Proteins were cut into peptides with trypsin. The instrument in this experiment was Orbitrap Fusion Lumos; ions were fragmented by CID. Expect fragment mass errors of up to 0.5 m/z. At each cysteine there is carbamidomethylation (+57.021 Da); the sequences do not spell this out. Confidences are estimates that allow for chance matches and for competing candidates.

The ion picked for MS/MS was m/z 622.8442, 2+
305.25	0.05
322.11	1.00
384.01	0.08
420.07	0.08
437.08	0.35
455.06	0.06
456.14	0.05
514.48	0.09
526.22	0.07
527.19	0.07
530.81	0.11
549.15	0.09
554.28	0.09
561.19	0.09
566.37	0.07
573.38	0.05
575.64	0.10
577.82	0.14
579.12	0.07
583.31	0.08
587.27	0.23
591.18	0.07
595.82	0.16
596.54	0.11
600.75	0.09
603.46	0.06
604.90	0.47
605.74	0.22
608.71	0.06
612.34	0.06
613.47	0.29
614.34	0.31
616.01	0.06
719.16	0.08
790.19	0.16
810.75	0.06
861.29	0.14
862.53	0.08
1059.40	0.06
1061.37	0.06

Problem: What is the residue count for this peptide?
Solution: 14 residues in total.

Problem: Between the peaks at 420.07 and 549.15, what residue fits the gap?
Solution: Measured gap 129.08 versus residue mass 129.04: a match to glutamate (E).

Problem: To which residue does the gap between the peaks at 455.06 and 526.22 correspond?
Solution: A gap of 71.16 fits alanine (A), residue mass 71.04.

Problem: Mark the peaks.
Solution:
b5 384.01
y4 420.07
b6-18 437.08
b6 455.06
b7 526.22
y12^2 530.81
y5 549.15
y13^2 566.37
p-18^2 613.47
y7 719.16
y8 790.19
y9 861.29

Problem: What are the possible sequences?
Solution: LAAGAAAVAETTAK - almost certain

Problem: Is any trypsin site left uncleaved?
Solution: No, none.

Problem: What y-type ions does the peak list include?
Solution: y4, y5, y7, y8, y9, y12 and y13.

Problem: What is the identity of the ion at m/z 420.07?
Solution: Ion: y4. m/z: 420.07. Corresponds to the last 4 residues (TTAK), charge 1+.

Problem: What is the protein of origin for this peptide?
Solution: Dynein axonemal heavy chain 7 (PIBRA_LOCUS3289, A0A9P0X5N8, Pieris brassicae), residues 2571 to 2584 (shared; other genes: 1).